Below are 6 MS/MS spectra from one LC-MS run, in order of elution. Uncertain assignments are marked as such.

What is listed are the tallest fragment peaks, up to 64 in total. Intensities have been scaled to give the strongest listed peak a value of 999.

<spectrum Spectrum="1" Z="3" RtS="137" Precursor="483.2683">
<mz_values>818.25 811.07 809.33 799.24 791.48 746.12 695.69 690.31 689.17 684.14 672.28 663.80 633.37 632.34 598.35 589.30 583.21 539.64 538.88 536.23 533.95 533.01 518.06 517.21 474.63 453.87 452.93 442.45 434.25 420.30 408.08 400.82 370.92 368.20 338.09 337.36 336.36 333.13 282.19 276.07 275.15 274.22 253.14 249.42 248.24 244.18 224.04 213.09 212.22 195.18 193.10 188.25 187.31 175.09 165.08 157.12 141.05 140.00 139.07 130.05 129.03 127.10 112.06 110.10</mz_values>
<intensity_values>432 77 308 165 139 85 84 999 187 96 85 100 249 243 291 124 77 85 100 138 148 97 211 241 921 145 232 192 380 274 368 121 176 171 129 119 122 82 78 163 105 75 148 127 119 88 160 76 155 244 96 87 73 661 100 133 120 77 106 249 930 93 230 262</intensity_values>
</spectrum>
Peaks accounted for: none made
Plausible peptides: unknown

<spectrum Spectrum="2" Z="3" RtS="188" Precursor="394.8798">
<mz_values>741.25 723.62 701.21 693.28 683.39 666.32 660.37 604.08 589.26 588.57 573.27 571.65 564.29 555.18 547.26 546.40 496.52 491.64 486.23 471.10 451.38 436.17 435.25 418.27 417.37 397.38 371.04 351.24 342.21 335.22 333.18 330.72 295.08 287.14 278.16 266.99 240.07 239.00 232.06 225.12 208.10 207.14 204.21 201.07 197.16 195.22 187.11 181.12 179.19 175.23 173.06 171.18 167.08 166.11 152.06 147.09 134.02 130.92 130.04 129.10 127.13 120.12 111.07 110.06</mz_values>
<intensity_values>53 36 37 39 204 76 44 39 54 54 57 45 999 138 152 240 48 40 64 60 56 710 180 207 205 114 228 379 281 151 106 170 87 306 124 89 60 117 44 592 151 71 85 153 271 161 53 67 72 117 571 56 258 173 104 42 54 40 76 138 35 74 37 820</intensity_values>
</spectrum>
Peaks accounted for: none made
Plausible peptides: unknown

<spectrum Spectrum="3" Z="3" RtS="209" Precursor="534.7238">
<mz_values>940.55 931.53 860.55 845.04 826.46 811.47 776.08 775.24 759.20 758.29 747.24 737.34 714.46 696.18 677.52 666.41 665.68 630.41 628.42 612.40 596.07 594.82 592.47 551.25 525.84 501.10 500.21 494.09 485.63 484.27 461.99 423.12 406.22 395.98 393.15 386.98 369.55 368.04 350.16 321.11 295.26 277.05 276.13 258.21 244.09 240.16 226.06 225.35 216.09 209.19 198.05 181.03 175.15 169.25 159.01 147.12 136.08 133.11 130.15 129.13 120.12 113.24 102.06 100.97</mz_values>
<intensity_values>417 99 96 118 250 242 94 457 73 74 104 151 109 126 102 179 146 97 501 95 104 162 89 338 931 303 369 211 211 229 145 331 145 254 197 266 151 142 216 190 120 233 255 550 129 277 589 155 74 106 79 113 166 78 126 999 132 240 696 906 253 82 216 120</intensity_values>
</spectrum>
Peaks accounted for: none made
Plausible peptides: unidentified

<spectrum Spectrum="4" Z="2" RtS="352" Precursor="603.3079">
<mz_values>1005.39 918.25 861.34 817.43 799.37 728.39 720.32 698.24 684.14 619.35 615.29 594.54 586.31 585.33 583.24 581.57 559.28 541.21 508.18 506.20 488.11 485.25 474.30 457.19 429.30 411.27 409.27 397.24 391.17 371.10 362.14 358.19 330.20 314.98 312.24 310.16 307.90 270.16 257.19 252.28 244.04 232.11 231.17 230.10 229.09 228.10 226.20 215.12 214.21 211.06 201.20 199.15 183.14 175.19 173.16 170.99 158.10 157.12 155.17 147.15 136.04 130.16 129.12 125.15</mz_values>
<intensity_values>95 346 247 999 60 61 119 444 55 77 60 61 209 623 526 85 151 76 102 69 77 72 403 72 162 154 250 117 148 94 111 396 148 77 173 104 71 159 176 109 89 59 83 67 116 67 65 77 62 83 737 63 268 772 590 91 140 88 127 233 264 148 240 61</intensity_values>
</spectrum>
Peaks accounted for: none made
Plausible peptides: not identified

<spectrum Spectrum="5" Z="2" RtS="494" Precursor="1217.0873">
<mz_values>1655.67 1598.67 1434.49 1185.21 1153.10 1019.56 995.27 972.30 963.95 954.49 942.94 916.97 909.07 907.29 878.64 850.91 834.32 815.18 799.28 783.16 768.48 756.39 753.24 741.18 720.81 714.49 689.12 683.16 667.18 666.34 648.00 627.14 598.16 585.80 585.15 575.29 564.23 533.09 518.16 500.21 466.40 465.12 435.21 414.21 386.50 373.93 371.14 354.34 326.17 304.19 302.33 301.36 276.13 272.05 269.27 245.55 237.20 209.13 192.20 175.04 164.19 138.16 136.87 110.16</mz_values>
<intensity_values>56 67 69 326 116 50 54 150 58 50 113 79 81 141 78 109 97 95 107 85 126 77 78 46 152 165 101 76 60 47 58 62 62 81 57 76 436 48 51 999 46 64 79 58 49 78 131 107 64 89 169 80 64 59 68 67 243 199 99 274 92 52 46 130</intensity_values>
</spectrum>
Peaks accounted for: none made
Plausible peptides: unknown

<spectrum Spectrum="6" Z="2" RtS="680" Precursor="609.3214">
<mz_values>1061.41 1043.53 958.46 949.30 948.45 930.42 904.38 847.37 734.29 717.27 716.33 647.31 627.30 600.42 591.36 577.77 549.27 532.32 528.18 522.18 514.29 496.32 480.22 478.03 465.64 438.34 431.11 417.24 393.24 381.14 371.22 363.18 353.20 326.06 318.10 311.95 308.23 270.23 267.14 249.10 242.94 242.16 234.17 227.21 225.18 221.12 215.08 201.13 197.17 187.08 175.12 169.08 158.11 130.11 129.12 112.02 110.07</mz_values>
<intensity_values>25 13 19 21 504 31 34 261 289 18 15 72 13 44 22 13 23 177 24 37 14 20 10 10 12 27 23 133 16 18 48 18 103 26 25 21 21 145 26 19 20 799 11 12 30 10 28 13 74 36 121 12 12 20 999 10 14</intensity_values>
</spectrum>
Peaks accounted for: none made
Plausible peptides: not identified

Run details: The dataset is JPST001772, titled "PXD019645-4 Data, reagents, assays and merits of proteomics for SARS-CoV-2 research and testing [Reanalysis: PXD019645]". enzyme=trypsin. Acquired on Orbitrap Fusion Lumos. Fragment tolerance: 0.5 m/z.